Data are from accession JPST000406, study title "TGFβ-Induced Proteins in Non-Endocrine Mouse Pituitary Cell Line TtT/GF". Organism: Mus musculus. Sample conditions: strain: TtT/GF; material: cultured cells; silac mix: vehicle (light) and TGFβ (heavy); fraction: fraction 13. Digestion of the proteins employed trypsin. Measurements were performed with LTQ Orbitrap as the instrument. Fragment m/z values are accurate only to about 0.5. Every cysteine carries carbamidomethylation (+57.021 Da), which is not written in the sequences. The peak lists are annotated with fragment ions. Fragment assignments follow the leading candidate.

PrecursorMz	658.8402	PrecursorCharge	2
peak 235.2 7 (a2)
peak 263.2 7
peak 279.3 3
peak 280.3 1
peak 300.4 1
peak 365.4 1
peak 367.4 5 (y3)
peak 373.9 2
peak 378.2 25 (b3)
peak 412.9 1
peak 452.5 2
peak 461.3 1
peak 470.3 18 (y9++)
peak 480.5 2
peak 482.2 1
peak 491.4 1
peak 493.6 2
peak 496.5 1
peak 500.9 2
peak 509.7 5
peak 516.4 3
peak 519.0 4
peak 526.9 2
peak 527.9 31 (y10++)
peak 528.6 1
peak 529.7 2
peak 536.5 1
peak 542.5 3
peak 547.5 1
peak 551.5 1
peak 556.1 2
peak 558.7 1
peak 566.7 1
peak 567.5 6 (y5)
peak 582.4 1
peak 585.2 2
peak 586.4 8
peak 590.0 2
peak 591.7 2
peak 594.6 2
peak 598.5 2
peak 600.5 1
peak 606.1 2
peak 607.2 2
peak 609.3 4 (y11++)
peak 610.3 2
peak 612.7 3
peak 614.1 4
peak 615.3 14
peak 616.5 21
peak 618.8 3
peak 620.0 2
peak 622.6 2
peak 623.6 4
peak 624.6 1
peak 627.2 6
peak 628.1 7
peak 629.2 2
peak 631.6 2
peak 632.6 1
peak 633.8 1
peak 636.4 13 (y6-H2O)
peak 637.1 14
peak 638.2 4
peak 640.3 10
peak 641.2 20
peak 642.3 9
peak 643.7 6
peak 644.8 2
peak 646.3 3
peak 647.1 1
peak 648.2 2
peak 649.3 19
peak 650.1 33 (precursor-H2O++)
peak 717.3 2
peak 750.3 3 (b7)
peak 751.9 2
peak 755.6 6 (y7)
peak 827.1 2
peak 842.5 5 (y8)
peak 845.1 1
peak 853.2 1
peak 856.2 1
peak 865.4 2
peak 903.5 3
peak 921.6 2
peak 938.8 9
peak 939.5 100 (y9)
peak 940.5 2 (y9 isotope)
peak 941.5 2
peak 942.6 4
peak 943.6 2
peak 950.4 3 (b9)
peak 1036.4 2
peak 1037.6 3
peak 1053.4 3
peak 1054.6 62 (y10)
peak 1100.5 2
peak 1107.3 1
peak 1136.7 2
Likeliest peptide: VYDPSTSSLSVR[Label:13C(6)] 99%
Calculated mass: 1315.6715 Da
Share of listed intensity explained: 53%
Bonds covered: 7 of 11
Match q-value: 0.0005
Taxon: Mus musculus
Neutral mass: 1315.666 Da
Order not fixed by the main ion series: T6-S7, S8-L9, S10-R12